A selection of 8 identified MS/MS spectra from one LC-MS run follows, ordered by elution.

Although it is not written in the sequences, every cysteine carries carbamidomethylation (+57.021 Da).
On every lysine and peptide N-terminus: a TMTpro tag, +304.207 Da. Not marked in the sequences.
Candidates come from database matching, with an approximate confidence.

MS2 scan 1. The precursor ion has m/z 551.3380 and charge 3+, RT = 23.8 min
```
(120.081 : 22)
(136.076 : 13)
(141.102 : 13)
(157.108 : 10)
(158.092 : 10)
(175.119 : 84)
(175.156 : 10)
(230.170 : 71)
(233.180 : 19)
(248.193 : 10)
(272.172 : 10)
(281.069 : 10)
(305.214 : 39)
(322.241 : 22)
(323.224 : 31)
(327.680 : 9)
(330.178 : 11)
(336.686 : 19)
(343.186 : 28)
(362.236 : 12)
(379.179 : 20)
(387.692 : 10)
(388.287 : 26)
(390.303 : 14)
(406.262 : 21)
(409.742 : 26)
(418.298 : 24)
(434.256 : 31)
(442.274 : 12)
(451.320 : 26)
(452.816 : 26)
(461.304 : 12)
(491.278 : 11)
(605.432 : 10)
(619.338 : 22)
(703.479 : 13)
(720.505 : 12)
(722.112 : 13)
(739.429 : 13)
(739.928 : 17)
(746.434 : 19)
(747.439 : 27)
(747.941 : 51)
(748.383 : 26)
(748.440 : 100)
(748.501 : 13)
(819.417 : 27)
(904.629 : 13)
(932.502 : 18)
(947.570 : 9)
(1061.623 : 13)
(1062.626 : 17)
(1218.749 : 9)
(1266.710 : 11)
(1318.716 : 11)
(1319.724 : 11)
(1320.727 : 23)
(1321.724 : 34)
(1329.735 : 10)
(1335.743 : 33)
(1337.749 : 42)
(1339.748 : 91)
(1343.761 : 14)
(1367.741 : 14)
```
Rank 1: EGQEAILKR (0.99)
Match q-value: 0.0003
Assignments:
175.119 y1
720.505 y3
904.629 y5
452.816 y5++
1218.749 y8
434.256 b1
491.278 b2
619.338 b3
748.383 b4
819.417 b5
932.502 b6
157.108 y1-H2O
158.092 y1-NH3
703.479 y3-NH3
406.262 a1
305.214 tag ion

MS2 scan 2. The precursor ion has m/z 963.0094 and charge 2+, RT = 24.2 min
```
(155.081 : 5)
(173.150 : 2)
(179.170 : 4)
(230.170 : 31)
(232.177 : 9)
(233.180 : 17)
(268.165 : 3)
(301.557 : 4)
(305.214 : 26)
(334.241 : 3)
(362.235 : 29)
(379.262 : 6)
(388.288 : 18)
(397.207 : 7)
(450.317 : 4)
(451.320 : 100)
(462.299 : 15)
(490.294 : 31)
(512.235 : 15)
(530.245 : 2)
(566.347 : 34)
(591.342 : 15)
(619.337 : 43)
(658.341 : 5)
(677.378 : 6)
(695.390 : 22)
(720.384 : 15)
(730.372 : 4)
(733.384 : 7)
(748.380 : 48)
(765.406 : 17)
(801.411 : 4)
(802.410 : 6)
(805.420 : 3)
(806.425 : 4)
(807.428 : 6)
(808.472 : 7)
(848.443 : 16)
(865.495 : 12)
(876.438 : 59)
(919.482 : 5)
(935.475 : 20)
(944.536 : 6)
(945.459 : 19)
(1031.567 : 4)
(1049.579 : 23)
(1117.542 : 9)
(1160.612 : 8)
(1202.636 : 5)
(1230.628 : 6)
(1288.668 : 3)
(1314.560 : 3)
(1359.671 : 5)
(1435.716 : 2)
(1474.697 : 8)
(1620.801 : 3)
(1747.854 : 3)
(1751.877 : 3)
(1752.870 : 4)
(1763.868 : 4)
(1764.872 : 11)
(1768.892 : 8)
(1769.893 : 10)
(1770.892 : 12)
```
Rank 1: GQEEQSPGLEDK (0.99)
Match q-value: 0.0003 | Protein match: Reticulon-1 (Rtn1, Q64548) | Protein positions: 205-216 | Organism: Rattus norvegicus
Assignments:
451.320 y1
566.347 y2
695.390 y3
808.472 y4
865.495 y5
1049.579 y7
1435.716 y10
362.235 b1
490.294 b2
619.337 b3
748.380 b4
876.438 b5
1117.542 b8
1230.628 b9
1359.671 b10
1474.697 b11
677.378 y3-H2O
944.536 y6-H2O
1031.567 y7-H2O
1160.612 y8-NH3
1288.668 y9-H2O
730.372 b4-H2O
945.459 b6-H2O
334.241 a1
462.299 a2
591.342 a3
720.384 a4
848.443 a5
1202.636 a9
155.081 PG internal
268.165 PGL internal
397.207 PGLE internal
512.235 PGLED internal
305.214 tag ion

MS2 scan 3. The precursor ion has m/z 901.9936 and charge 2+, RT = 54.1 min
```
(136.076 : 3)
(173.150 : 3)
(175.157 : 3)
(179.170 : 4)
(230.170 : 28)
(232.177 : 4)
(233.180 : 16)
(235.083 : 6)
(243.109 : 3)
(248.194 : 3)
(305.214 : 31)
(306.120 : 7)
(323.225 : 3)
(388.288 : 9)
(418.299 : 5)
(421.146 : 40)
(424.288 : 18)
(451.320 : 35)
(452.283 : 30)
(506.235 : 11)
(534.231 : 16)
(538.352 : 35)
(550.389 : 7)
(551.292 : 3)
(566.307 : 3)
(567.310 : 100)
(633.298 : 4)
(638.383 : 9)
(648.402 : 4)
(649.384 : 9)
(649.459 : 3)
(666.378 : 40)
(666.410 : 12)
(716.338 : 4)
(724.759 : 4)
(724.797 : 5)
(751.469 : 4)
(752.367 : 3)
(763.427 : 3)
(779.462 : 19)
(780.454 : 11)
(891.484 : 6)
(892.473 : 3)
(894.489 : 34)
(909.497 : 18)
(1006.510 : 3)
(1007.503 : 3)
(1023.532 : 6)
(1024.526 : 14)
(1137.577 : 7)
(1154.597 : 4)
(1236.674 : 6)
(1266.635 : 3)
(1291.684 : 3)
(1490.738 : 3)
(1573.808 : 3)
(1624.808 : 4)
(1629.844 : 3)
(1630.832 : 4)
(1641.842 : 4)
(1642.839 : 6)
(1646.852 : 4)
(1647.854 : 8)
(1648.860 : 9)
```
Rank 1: FDVLDENQSK (0.99)
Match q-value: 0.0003
Assignments:
451.320 y1
538.352 y2
666.410 y3
780.454 y4
909.497 y5
1024.526 y6
1236.674 y8
452.283 b1
567.310 b2
666.378 b3
779.462 b4
894.489 b5
1023.532 b6
1137.577 b7
648.402 y3-H2O
649.384 y3-NH3
763.427 y4-NH3
891.484 y5-H2O
892.473 y5-NH3
1006.510 y6-H2O
1007.503 y6-NH3
424.288 a1
638.383 a3
751.469 a4
243.109 NQ internal
305.214 tag ion

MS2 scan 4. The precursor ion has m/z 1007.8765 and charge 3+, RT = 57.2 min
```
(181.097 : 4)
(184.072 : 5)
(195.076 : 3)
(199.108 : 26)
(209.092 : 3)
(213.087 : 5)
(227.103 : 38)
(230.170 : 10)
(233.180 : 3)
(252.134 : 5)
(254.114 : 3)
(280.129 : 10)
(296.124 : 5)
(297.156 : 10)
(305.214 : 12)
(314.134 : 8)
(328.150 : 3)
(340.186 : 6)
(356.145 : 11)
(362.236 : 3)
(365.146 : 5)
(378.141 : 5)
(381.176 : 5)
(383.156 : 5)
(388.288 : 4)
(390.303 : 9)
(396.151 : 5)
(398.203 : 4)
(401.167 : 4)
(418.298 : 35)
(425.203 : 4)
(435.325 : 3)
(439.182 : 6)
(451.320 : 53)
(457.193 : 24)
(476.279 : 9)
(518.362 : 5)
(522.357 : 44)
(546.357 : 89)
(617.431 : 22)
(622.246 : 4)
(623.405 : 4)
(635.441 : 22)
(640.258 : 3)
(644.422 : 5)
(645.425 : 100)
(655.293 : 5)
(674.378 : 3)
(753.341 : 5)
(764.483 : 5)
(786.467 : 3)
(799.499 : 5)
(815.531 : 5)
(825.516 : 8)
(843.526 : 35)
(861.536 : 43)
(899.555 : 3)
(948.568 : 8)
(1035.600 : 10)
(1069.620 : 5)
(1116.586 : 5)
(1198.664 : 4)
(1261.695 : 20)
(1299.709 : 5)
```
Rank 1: LQVPTPEEM[+15.9949]SNLTPESSPELAK (0.90)
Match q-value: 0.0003 | Protein match: BR serine/threonine kinase 2 (Brsk2, A0A8I6ABA6) | Protein positions: 620-641 | Organism: Rattus norvegicus
Assignments:
451.320 y1
522.357 y2
635.441 y3
764.483 y4
861.536 y5
948.568 y6
1035.600 y7
1261.695 y9
418.298 b1
546.357 b2
645.425 b3
843.526 b5
1069.620 b7
1198.664 b8
825.516 b5-H2O
390.303 a1
518.362 a2
617.431 a3
815.531 a5
181.097 PT-H2O internal
199.108 PT internal
209.092 PE-H2O internal
227.103 PE internal
296.124 PES-H2O internal
314.134 PES internal
328.150 TPE internal
340.186 PEL internal
356.145 PEE internal
401.167 PESS internal
425.203 PTPE internal
457.193 TPEE internal
305.214 tag ion
Probable co-eluting peptide: GNPTVEVDLYTAK (2+), giving b2 476.279, y3 623.405, b4 674.378, y4 786.467, y5 899.555, b8 1116.586

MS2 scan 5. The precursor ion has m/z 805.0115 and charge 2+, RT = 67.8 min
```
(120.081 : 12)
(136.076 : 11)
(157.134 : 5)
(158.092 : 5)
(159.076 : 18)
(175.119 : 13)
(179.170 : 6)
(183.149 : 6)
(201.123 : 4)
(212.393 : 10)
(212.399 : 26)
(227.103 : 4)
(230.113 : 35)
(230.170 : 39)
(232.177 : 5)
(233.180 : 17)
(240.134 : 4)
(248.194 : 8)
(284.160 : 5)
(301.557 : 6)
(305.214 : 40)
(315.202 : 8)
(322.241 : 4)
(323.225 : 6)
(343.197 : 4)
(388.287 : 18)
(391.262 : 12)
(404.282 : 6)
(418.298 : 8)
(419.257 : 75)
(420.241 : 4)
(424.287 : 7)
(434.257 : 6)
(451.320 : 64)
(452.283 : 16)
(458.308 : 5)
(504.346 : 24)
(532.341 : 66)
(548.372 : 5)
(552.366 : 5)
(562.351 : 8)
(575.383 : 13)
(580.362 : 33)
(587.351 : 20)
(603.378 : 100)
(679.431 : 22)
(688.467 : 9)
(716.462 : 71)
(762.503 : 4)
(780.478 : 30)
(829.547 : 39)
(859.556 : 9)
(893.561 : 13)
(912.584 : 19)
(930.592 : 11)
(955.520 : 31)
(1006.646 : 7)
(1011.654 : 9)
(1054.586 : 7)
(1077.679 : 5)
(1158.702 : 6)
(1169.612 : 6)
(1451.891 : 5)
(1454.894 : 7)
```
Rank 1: NLALLTVEK (0.99)
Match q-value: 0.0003 | Protein match: Ubiquitin carboxyl-terminal hydrolase 19 (Usp19, Q6J1Y9) | Protein positions: 265-273 | Organism: Rattus norvegicus
Assignments:
451.320 y1
580.362 y2
679.431 y3
780.478 y4
893.561 y5
1006.646 y6
1077.679 y7
419.257 b1
532.341 b2
603.378 b3
716.462 b4
829.547 b5
930.592 b6
1158.702 b8
562.351 y2-H2O
912.584 b6-H2O
1011.654 b7-H2O
391.262 a1
504.346 a2
575.383 a3
688.467 a4
201.123 TV internal
305.214 tag ion

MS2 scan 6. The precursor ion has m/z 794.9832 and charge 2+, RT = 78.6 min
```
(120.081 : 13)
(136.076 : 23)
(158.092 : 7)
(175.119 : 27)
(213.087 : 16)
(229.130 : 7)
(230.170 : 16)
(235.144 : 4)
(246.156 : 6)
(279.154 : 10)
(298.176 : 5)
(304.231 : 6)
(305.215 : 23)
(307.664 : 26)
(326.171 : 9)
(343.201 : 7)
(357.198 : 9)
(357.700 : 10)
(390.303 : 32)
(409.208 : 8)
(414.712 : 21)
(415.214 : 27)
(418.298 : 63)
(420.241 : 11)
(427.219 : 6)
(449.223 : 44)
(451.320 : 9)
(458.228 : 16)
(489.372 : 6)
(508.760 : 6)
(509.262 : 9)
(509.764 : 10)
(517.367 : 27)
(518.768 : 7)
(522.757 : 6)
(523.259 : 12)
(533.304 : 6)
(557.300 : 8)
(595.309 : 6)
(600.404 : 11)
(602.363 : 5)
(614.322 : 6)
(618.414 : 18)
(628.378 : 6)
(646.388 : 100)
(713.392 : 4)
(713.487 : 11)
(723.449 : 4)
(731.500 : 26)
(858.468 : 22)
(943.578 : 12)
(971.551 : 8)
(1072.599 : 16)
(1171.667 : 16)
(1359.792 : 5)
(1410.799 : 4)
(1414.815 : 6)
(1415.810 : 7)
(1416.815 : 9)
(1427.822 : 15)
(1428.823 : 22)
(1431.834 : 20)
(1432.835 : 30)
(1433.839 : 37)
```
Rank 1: LVTLPDITSVAR (0.99)
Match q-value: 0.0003 | Protein match: Serine dehydratase-like (Sdsl, A0A6N3IN21) | Protein positions: 216-227 | Organism: Rattus norvegicus
Assignments:
175.119 y1
246.156 y2
533.304 y5
646.388 y6
858.468 y8
971.551 y9
1072.599 y10
1171.667 y11
418.298 b1
517.367 b2
618.414 b3
731.500 b4
943.578 b6
158.092 y1-NH3
229.130 y2-NH3
628.378 y6-H2O
600.404 b3-H2O
713.487 b4-H2O
390.303 a1
489.372 a2
213.087 PD internal
326.171 LPD internal
427.219 TLPD internal
305.215 tag ion

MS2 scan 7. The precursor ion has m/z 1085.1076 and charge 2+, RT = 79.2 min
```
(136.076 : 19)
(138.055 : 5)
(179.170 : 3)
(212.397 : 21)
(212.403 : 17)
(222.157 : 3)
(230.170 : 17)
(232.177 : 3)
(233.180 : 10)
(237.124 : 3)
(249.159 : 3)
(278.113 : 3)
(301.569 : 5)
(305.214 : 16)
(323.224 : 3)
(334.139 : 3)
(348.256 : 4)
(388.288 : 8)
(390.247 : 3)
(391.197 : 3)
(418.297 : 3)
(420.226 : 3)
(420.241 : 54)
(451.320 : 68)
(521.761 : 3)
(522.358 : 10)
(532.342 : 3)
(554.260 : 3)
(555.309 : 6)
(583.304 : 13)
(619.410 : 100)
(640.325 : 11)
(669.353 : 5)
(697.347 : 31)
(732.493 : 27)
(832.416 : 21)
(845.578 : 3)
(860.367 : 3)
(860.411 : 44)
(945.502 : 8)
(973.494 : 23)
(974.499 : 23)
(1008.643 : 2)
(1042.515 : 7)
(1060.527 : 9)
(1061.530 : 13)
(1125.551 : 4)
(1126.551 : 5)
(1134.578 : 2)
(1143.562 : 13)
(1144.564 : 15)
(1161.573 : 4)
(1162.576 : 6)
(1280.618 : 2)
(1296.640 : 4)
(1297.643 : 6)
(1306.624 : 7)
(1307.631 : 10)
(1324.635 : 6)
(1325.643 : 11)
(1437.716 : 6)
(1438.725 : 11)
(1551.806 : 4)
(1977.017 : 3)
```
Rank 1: DYGGYLSTYILPAK (0.99)
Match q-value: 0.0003 | Protein match: A-type potassium channel modulatory protein DPP6 (Dpp6, P46101) | Protein positions: 706-719 | Organism: Rattus norvegicus
Assignments:
451.320 y1
522.358 y2
619.410 y3
732.493 y4
845.578 y5
1008.643 y6
420.241 b1
583.304 b2
640.325 b3
697.347 b4
860.411 b5
973.494 b6
1060.527 b7
1161.573 b8
1324.635 b9
1437.716 b10
1042.515 b7-H2O
1143.562 b8-H2O
1306.624 b9-H2O
555.309 a2
669.353 a4
832.416 a5
945.502 a6
1296.640 a9
278.113 YGG internal
391.197 GGYL internal
136.076 Imm-Y
305.214 tag ion
974.499 b6 13C
1144.564 b8-H2O 13C
1162.576 b8 13C
1307.631 b9-H2O 13C

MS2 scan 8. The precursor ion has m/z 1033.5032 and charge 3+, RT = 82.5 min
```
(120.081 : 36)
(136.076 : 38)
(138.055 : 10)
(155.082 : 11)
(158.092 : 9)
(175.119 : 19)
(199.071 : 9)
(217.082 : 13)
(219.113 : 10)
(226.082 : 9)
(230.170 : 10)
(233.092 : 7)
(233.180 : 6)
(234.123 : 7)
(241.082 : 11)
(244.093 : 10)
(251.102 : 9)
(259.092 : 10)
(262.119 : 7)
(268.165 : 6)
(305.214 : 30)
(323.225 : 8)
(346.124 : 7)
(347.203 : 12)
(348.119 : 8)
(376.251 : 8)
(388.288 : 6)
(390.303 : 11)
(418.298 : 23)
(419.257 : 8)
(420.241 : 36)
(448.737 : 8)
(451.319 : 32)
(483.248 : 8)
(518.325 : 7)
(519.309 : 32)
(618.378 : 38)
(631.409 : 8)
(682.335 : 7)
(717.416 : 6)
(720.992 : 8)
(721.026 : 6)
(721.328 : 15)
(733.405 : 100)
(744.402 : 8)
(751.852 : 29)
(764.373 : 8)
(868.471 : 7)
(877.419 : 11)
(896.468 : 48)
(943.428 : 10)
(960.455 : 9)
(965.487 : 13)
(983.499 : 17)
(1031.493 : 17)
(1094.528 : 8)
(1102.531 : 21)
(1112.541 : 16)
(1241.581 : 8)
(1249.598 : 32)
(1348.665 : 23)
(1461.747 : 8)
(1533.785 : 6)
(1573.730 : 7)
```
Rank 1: DVVDYSEENFAIVFAAM[+15.9949]GVNMETAR (0.90)
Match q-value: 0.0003 | Protein match: V-type proton ATPase subunit B, brain isoform (Atp6v1b2, P62815) | Protein positions: 218-242 | Organism: Rattus norvegicus
Assignments:
175.119 y1
347.203 y3
721.328 y6
877.419 y8
420.241 b1
519.309 b2
618.378 b3
733.405 b4
896.468 b5
983.499 b6
1112.541 b7
1241.581 b8
1573.730 b11
158.092 y1-NH3
960.455 y9-CH4SO
1031.493 y10-CH4SO
1102.531 y11-CH4SO
1249.598 y12-CH4SO
1348.665 y13-CH4SO
1461.747 y14-CH4SO
965.487 b6-H2O
1094.528 b7-H2O
868.471 a5
199.071 SE-H2O internal
217.082 SE internal
219.113 FA internal
226.082 EN-H2O internal
233.092 YS-H2O internal
234.123 NF-CO internal
241.082 EE-H2O internal
244.093 EN internal
251.102 YS internal
259.092 EE internal
262.119 NF internal
346.124 SEE internal
120.081 Imm-F
136.076 Imm-Y
305.214 tag ion

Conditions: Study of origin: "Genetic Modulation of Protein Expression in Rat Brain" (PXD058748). In terms of species, the sample is from Rattus norvegicus. Conditions of this sample: material: whole brain. The digest was prepared with trypsin. Fragmentation by HCD; spectra measured on Orbitrap Fusion.